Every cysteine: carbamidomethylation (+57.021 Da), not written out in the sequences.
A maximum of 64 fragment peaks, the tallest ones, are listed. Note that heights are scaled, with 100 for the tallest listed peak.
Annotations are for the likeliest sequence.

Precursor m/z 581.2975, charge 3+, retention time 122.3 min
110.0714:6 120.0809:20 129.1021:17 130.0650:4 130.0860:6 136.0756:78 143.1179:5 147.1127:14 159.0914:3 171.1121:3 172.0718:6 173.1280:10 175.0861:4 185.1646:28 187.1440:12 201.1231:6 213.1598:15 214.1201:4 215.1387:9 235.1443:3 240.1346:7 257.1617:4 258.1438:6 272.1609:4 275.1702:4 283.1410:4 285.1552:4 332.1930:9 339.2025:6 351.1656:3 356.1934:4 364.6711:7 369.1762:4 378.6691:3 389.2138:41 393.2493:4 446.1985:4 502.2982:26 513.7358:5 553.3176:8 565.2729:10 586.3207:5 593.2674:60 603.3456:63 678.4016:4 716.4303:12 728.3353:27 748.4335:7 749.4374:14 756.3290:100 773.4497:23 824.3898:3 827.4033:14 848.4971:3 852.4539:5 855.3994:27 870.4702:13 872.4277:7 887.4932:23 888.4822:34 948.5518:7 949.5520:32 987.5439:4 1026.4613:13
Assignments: 120.08 -> imm. F | 129.10 -> y1-H2O+ | 130.09 -> y1-NH3+ | 136.08 -> imm. Y | 143.12 -> int(GL-CO) | 147.11 -> y1+ | 171.11 -> int(GL) | 172.07 -> int(NG) | 187.14 -> int(LT-CO) | 214.12 -> int(VN) | 215.14 -> int(LT) | 257.16 -> y2-H2O+ | 258.14 -> y2-NH3+ | 272.16 -> int(GLT) | 275.17 -> y2+ | 285.16 -> int(NGL) | 332.19 -> y3+ | 356.19 -> int(LGGQ) | 378.67 -> b6++ | 389.21 -> y4+ | 446.20 -> b4+ | 502.30 -> y5+ | 513.74 -> b9++ | 565.27 -> a5+ | 586.32 -> y6-NH3+ | 593.27 -> b5+ | 603.35 -> y6+ | 716.43 -> y7+ | 728.34 -> a6+ | 756.33 -> b6+ | 773.45 -> y8+ | 827.40 -> a7+ | 855.40 -> b7+ | 870.47 -> y9-NH3+ | 887.49 -> y9+ | 1026.46 -> b9+
Candidate: DRSSFYVNGLTLGGQK
Confidence: very high
Modified residues: none | Elemental formula: C76H120N22O25 | Theoretical neutral mass: 1740.8795 Da | Share of listed intensity explained: 74% | Backbone bonds with an ion: 12 of 15 | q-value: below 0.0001 | Organism: Homo sapiens | Stretches of unproven order: D1-S4

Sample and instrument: Sample: Homo sapiens. Sample conditions: material: brain; extract: sarkosyl-insoluble fraction; clinical group: Parkinson's disease; method: label-free LC-MS/MS, Q Exactive Plus. Protease for the digest: trypsin. How were the ions fragmented? By HCD.